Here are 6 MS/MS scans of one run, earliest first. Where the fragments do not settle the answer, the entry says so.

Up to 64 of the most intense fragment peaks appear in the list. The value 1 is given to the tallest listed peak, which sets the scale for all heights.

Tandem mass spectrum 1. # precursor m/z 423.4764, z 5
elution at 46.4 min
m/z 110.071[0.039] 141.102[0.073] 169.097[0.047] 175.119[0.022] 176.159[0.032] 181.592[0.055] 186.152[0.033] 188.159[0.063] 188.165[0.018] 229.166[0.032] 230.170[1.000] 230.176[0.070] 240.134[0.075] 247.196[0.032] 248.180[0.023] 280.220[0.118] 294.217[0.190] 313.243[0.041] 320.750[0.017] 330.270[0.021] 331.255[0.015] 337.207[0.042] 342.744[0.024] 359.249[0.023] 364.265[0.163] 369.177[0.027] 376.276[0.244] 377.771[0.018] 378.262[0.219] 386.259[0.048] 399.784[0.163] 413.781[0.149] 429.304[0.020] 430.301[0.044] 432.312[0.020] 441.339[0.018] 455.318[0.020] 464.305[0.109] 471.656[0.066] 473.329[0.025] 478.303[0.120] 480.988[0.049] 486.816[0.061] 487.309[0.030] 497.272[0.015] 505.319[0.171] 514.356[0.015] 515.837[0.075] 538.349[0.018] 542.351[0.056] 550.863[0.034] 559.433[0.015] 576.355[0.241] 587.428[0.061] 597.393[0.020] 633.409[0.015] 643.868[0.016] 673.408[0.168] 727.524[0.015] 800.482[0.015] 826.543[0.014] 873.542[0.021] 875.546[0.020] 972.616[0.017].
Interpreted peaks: 230.170 tag ion, 240.134 int(PAA), 330.270 a1, 337.207 y4++, 359.249 y1-NH3, 369.177 int(PAAE), 376.276 y1, 455.318 b2, 480.988 b7+++, 487.309 y2-H2O, 505.319 y2, 515.837 y5++, 542.351 b6++, 576.355 y3, 597.393 b4, 673.408 y4
Candidate sequences:
* K[TMT6plex]PAAEK[TMT6plex]K[TMT6plex]PAEK[TMT6plex] [70%]
* [TMT6plex]-KPAAEK[TMT6plex]K[TMT6plex]PAEK[TMT6plex] [25%]
Too few site-determining ions to place the modification firmly.

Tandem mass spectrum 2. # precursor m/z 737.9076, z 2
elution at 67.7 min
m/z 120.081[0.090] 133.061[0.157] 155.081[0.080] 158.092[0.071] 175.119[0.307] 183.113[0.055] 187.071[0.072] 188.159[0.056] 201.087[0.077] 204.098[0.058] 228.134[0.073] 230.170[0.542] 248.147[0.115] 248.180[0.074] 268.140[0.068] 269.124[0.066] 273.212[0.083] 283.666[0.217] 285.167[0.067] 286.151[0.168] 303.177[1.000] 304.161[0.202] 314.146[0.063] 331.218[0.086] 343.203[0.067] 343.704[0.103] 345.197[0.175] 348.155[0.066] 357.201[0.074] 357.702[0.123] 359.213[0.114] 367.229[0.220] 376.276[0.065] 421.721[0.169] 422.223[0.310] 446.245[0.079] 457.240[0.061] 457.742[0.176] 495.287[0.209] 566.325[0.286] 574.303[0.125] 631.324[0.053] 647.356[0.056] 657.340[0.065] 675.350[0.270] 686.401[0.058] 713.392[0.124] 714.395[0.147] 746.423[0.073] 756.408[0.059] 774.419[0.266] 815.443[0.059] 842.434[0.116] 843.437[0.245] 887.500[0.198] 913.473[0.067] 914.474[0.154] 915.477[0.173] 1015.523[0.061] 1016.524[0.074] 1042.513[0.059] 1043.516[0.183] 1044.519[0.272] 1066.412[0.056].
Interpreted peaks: 158.092 y1-NH3, 175.119 y1, 230.170 tag ion, 285.167 y2-H2O, 286.151 y2-NH3, 303.177 y2, 331.218 a1, 359.213 b1, 446.245 b2, 574.303 b3, 647.356 a4, 657.340 b4-H2O, 675.350 b4, 746.423 a5, 756.408 b5-H2O, 774.419 b5, 887.500 b6
Candidate sequences:
* [TMT6plex]-ESQTVLVAN[Deamidated]QR [99%]

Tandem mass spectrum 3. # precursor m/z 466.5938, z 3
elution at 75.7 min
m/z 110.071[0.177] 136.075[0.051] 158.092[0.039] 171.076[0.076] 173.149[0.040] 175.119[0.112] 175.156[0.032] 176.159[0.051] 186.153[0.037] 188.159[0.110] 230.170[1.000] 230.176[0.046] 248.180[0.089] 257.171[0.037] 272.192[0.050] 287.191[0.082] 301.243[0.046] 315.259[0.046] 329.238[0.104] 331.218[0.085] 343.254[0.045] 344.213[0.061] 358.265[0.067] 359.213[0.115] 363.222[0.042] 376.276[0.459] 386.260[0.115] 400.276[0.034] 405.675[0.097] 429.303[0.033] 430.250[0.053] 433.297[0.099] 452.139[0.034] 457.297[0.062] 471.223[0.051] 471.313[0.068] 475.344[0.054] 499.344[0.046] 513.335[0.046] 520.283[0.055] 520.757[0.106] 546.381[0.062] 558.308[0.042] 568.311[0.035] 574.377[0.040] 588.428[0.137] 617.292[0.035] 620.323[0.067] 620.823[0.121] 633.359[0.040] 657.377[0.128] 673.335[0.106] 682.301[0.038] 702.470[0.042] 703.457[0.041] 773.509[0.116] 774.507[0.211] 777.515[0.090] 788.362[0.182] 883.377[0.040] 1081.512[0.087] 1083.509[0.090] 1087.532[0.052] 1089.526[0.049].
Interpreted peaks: 230.170 tag ion, 331.218 a1, 358.265 y1-H2O, 359.213 b1, 363.222 y4++, 376.276 y1, 430.250 b2, 475.344 y2, 520.283 y7++, 558.308 b3, 588.428 y3, 673.335 b4
Candidate sequences:
* [TMT6plex]-EAQDDLVK[TMT6plex] with a sodium ion in place of a proton (+21.982 Da); the site is not settled [90%]

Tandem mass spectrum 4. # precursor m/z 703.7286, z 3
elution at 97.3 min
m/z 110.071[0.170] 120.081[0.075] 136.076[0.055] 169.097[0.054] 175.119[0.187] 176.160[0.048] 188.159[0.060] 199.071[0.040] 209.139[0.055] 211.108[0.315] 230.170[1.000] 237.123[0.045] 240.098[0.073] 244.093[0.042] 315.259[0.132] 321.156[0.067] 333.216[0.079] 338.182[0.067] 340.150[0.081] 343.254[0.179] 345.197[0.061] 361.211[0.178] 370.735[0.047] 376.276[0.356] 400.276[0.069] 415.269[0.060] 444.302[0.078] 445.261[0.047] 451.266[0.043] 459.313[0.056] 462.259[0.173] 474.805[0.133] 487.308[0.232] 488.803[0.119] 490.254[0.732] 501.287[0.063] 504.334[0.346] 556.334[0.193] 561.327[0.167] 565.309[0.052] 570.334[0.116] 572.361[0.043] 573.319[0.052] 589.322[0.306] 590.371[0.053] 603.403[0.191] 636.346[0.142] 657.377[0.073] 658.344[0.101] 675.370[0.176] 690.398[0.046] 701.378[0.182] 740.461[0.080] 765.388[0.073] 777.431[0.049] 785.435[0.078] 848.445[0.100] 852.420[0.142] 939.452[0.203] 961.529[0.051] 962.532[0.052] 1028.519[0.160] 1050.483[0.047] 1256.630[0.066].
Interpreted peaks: 120.081 immonium F, 230.170 tag ion, 376.276 y1, 445.261 b2, 487.308 y2-NH3, 504.334 y2, 565.309 y8-NH3++, 573.319 b3, 690.398 y4, 701.378 b4, 777.431 y5, 848.445 b5, 961.529 b6, 962.532 b6 isotope
Candidate sequences:
* [TMT6plex]-SQQQFLIQQSGEQK[TMT6plex] with an M+2 precursor [99%]

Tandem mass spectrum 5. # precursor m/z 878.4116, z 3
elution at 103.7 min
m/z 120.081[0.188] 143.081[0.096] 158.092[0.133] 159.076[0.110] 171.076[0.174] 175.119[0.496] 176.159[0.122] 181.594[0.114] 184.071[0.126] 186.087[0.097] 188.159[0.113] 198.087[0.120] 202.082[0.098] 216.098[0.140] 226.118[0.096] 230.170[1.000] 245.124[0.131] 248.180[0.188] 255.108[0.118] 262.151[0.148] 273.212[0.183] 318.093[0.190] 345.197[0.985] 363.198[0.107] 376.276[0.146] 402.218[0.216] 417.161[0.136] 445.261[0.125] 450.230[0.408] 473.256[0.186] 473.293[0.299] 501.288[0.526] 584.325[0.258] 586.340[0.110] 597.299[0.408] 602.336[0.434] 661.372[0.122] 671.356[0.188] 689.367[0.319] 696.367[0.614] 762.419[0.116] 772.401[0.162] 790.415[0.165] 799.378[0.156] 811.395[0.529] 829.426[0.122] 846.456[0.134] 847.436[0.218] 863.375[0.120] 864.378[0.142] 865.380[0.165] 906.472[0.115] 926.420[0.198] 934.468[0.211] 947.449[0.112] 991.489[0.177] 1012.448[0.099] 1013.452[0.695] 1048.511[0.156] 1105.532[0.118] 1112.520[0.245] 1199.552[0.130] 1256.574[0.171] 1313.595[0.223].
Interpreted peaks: 120.081 immonium F, 158.092 y1-NH3, 159.076 int(TG), 175.119 y1, 184.071 int(GSG-H2O), 198.087 int(GGT-H2O), 202.082 int(GSG), 216.098 int(GGT), 230.170 tag ion, 245.124 y2-NH3, 262.151 y2, 318.093 int(SDD), 345.197 b1, 363.198 y3, 402.218 b2, 417.161 int(VSDD), 450.230 y4, 473.293 a3, 501.288 b3, 584.325 b4-H2O, 597.299 y5, 602.336 b4, 661.372 a5, 671.356 b5-H2O, 689.367 b5, 696.367 y6, 762.419 a6, 772.401 b6-H2O, 790.415 b6, 811.395 y7, 829.426 b7-H2O, 847.436 b7, 906.472 a8, 926.420 y8, 934.468 b8, 991.489 b9, 1013.452 y9, 1048.511 b10, 1105.532 b11, 1112.520 y10, 1199.552 y11, 1256.574 y12, 1313.595 y13
Candidate sequences:
* [TMT6plex]-N[Deamidated]GVTSTGSGGGGGTGGSVSDDVFSTSR [99%]

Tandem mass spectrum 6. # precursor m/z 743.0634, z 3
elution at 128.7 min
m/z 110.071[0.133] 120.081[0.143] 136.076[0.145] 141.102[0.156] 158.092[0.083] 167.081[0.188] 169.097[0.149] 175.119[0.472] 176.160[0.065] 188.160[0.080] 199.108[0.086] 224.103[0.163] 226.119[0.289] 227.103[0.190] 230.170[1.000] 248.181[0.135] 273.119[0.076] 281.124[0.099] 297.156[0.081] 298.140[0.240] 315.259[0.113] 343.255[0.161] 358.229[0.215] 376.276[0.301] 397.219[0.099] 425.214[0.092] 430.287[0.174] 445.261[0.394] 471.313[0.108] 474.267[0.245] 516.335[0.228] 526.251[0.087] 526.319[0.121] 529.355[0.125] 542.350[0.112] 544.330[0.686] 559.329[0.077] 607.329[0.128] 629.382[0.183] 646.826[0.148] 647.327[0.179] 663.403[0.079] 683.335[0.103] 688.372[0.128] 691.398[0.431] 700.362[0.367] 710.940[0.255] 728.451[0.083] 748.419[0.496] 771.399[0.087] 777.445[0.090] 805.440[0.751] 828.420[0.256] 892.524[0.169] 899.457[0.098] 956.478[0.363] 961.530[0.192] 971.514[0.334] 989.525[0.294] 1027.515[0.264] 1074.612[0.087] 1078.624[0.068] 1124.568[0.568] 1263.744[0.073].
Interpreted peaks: 120.081 immonium F, 141.102 int(PA-CO), 158.092 y1-NH3, 169.097 int(PA), 175.119 y1, 199.108 int(PE-CO), 226.119 int(PAG), 227.103 int(PE), 230.170 tag ion, 273.119 y2-NH3, 297.156 int(PAGA), 298.140 int(APE), 358.229 b1, 425.214 int(PAGAGA), 445.261 b2, 474.267 y4, 516.335 a3, 526.251 int(PEALD), 526.319 b3-H2O, 544.330 b3, 663.403 a4, 683.335 y6-NH3, 691.398 b4, 700.362 y6, 748.419 b5, 771.399 y7, 777.445 a6, 805.440 b6, 828.420 y8, 899.457 y9, 956.478 y10, 961.530 a8, 971.514 b8-H2O, 989.525 b8, 1027.515 y11, 1124.568 y12
Candidate sequences:
* [TMT6plex]-QSVFGGPSLPAGAGAPEALDR with an M+1 precursor [99%]

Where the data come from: The sample analysed here came from Sus scrofa domesticus. Sample conditions: material: lung tissue; tmt mix: control and hydrogen sulfide inhalation lung samples; fraction: fraction 4. Protease: trypsin. Mass spectrometer Orbitrap Fusion Lumos, fragmentation HCD.